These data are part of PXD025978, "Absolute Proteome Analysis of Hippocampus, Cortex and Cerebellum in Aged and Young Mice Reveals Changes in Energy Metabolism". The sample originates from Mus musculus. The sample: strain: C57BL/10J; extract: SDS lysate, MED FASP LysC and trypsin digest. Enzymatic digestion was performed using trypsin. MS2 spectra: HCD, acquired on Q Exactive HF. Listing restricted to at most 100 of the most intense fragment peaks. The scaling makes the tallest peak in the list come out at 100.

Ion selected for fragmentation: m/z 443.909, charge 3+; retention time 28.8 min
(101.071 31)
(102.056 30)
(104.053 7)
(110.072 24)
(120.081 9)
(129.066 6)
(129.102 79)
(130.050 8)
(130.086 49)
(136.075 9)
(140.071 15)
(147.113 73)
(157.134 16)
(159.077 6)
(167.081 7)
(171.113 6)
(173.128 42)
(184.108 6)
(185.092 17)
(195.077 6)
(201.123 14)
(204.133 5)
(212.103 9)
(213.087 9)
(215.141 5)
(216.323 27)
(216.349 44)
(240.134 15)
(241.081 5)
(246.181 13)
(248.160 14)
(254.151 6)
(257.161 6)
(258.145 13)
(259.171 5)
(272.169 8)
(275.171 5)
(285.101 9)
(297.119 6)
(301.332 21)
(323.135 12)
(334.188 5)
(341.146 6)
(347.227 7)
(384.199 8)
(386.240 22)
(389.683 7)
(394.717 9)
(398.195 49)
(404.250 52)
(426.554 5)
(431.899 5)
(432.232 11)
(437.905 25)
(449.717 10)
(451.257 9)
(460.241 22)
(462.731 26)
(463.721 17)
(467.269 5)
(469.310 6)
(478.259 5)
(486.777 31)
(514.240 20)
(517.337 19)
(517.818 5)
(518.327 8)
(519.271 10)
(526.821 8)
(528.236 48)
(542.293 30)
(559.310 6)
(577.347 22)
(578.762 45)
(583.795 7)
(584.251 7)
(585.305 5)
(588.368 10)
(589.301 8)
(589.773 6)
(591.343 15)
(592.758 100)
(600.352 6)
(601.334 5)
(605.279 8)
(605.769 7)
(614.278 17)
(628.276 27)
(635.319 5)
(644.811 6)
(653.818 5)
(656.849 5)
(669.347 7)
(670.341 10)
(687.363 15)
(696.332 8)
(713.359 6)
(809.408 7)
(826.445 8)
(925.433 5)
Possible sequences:
1. QTQALRDELQK - 0.99
Elemental formula: C55H96N18O20; Matched intensity: 30%; Cleavages seen: 6 of 10; Species: Mus musculus
Assigned peaks: 147.113 (y_1), 275.171 (y_2), 394.717 (y_6^2), 451.257 (y_7^2), 486.777 (y_8^2), 601.334 (y_10^2), 542.293 (b_5), 129.102 (y_1-H2O), 130.086 (y_1-NH3), 257.161 (y_2-H2O), 258.145 (y_2-NH3), 478.259 (y_8-NH3^2), 212.103 (b_2-H2O), 213.087 (b_2-NH3), 341.146 (b_3-NH3), 925.433 (b_8-NH3), 462.731 (b_8-H2O^2), 519.271 (b_9-H2O^2), 583.795 (b_10-NH3^2), 101.071 (a_1), 437.905 (precursor-H2O^3), 102.056 (Imm-E)
Further peaks fit a co-eluting peptide: RERHSEMEEAIGTVK (4+), giving 246.181 (y_2), 347.227 (y_3), 404.250 (y_4), 517.337 (y_5), 588.368 (y_6)